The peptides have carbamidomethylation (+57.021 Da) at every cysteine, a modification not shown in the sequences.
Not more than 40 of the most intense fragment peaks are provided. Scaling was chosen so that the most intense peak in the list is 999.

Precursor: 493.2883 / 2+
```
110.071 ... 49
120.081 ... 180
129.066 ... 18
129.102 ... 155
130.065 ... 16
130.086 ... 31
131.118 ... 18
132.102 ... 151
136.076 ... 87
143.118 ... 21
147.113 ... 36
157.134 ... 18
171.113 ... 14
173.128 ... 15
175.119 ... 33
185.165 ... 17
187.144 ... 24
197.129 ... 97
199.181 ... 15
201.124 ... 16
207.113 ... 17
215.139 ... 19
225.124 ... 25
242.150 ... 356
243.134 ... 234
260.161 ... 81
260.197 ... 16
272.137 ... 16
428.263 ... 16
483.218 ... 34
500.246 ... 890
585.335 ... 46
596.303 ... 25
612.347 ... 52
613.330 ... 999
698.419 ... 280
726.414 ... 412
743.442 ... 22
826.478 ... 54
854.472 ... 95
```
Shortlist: {"RDIDIIQL": "confident, 99%"}
Elemental formula: C43H76N12O14
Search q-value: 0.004
Neutral mass: 984.562 Da
Peptide ends: one end was not made by the enzyme
Stretches of unproven order: R1-D2, I3-D4
Matched peaks: b5 = 613.330, b4 = 500.246, b6 = 726.414, y2-H2O = 242.150, a6 = 698.419, y2-NH3 = 243.134, y1 = 132.102, b7 = 854.472, y2 = 260.161, a7 = 826.478, a5 = 585.335, b4-NH3 = 483.218, b5-NH3 = 596.303, b2 = 272.137

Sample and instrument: The sample was digested using trypsin. Run on Orbitrap Exploris 480, fragmented with HCD.